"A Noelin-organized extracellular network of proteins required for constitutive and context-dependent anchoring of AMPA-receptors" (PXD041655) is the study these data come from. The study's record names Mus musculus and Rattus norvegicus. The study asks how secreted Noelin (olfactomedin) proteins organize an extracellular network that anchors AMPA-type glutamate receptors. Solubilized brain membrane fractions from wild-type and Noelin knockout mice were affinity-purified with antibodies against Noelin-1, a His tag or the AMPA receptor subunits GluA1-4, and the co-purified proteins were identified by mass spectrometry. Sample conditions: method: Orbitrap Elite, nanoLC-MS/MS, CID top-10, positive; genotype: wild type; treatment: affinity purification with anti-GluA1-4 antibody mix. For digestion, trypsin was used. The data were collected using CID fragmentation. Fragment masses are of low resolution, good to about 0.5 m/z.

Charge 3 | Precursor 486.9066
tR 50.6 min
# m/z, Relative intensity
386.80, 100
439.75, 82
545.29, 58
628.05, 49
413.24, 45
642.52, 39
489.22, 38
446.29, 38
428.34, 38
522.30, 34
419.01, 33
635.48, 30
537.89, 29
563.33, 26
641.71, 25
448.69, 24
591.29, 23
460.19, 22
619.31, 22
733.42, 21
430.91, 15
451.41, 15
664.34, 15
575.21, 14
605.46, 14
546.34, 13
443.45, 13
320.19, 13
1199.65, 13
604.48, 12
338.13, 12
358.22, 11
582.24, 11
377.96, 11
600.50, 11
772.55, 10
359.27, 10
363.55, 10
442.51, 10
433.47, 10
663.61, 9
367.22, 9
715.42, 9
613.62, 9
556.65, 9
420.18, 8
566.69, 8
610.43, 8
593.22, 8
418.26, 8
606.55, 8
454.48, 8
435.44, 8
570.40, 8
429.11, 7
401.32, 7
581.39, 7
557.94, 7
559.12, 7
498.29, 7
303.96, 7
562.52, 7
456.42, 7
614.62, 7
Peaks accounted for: b5-H2O+ 545.29, y11-H2O++ 628.05, y4+ 446.29, y4-H2O+ 428.34, b5+ 563.33, y8++ 448.69, b11-H2O++ 591.29, y7+ 733.42, b12++ 664.34, y5+ 575.21, b5-H2O+ 13C 546.34, b11+ 1199.65, b11++ 600.50, b6++ 363.55, y7++ 367.22
Putative IDs:
1) EGYNVYGTESVKI | 0.99
Modifications: none
Chemical formula: C65H99N15O23
Error: -4.0 ppm
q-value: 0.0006